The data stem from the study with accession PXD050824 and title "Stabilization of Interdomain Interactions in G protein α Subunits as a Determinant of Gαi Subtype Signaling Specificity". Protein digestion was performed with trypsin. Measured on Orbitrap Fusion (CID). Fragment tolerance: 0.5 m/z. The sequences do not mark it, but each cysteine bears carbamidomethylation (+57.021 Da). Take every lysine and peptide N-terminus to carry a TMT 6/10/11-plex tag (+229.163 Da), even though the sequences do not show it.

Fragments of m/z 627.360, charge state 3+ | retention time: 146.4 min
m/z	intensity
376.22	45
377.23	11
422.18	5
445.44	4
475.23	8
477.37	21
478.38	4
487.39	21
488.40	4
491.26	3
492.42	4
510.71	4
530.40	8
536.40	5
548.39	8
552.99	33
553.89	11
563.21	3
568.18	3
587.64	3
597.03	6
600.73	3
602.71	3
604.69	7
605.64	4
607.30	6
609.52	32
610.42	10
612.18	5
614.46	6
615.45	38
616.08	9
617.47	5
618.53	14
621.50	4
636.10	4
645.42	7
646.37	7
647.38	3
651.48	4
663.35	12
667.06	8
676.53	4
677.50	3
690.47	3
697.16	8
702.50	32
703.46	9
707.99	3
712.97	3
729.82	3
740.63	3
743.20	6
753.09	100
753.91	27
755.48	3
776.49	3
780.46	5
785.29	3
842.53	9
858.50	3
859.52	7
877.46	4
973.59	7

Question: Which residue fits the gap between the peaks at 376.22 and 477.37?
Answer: For a gap of 101.15, the match is threonine (T), with residue mass 101.05.

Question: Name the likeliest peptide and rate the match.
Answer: TADVIIMMLDATK (confidence 99%)

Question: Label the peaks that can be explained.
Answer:
376.22	y_1+
377.23	y_1+ 13C
477.37	y_2+
487.39	b_7++
530.40	y_3-H2O+
548.39	y_3+
552.99	b_8++
609.52	b_9++
663.35	y_4+
702.50	b_11++
753.09	b_12++
776.49	y_5+
842.53	b_6+
973.59	b_7+

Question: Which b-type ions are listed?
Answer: b6, b7, b8, b9, b11 and b12.

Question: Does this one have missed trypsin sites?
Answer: Missed sites: 0.

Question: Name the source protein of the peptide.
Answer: Developmentally-regulated GTP-binding protein 2 (DRG2, P55039), residues 139 to 151.